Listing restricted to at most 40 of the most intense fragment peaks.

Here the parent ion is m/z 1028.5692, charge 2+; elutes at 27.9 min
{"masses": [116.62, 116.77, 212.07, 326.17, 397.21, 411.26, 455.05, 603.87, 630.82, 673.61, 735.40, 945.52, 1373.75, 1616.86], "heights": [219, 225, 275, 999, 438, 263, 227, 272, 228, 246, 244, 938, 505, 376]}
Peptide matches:
#1 LPDIATATDLVLTVTNELR as its M+1 isotope | 60%
Peak assignments:
b_3 326.17
y_8 945.52
y_12 1373.75
PDIA internal 397.21
y_15 1616.86

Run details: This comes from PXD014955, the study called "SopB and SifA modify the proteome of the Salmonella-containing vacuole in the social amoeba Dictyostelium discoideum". Species in the dataset: Dictyostelium discoideum and Salmonella enterica subsp. enterica serovar Typhimurium str. 14028S. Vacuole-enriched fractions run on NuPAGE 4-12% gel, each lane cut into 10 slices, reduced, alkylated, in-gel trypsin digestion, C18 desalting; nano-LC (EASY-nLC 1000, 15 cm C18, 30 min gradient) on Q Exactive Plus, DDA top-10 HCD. Recorded for this sample: fraction: gel slice 3. The digest was prepared with trypsin. Method used for fragmentation: HCD.